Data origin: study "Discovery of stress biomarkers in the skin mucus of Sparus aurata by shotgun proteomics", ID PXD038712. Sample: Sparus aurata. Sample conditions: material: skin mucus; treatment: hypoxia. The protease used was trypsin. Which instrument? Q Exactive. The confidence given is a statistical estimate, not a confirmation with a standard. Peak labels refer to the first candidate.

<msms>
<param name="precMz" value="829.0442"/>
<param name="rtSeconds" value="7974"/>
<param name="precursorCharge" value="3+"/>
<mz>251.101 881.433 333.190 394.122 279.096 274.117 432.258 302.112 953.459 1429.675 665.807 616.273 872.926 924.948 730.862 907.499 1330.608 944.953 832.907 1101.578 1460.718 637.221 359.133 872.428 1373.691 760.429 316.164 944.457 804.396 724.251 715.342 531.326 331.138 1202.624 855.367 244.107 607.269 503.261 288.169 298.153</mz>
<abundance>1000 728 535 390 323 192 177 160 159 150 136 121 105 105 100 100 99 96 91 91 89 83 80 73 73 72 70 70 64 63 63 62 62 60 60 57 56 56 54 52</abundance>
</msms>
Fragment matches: y2 +WK (333.190), y3 +V (432.258), y4 +V (531.326), y6 +TQ (760.429), y7 +F (907.499), y9 +GH (1101.578), y10 +T (1202.624), y12 +GN (1373.691), y13 +S (1460.718), y13^2 (730.862), y14^2 +F (804.396), y15^2 +G (832.907), y16^2 +P (881.433), y17^2 +S (924.948), y18^2 +G (953.459), b2 +DY (279.096), b3 +D (394.122), b5 +WG (637.221), b6 +S (724.251), y2-NH3 (316.164), y16-H2O^2 (872.428), y16-NH3^2 (872.926), y18-H2O^2 (944.457), y18-NH3^2 (944.953), a2 (251.101), internal WG (244.107), internal DW-CO (274.117), internal DW (302.112), internal WGS (331.138), internal DWG (359.133)
Sequence: DYDWGSPGFSGNTGHFTQVVWK - high
PTMs: none; Chemical formula: C115H153N29O34; Precursor error: -1.1 ppm; Explained intensity: 86%; Cleavages seen: 16 of 21; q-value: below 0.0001; From protein: Im:7150988 (LOC115581205, A0A671YVP4); Location: 86-107; Taxon: Sparus aurata; Measured neutral mass: 2484.111 Da; Order not fixed by the main ion series: D1-Y2, G11-N12, G14-H15, T17-Q18, W21-K22